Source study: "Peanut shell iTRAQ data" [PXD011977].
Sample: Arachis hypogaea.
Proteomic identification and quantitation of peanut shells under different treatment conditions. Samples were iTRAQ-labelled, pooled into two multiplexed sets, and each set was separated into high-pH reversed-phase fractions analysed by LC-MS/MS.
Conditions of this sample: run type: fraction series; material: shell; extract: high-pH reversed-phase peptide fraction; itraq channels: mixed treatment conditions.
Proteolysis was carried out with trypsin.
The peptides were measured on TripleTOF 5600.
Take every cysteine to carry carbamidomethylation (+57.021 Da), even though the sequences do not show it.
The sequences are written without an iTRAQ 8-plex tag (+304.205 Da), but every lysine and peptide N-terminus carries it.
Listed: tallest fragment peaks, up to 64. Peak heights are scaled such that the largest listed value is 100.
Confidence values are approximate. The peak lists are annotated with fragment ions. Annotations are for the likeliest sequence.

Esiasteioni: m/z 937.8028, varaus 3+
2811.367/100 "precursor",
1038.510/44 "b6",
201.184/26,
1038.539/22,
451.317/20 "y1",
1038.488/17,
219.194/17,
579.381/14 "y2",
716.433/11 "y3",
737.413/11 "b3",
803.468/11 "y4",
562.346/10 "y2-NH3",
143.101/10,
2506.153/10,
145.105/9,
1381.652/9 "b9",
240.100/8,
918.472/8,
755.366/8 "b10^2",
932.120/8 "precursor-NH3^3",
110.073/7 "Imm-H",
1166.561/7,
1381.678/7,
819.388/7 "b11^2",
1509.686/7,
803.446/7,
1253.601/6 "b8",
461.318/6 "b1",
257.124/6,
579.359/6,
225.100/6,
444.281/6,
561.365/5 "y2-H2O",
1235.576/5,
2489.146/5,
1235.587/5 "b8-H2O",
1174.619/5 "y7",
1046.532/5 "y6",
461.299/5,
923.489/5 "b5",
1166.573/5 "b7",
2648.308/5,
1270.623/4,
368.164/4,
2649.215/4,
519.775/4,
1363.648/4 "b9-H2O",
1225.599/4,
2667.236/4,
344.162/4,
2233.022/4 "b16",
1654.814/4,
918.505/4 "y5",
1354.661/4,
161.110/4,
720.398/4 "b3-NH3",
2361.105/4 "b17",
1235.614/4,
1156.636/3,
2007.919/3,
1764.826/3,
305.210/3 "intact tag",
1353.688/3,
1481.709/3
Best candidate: RFEGEDQSQQQQQDSHQK
ID confidence: firm, 99%
Other possibilities: none found
Chemical formula: C102[13C]14H183N37[15N]2O42
Error: +2.6 ppm
Intensity explained: 56%
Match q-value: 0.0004
Order taken from the database: F2-E3, G4-E5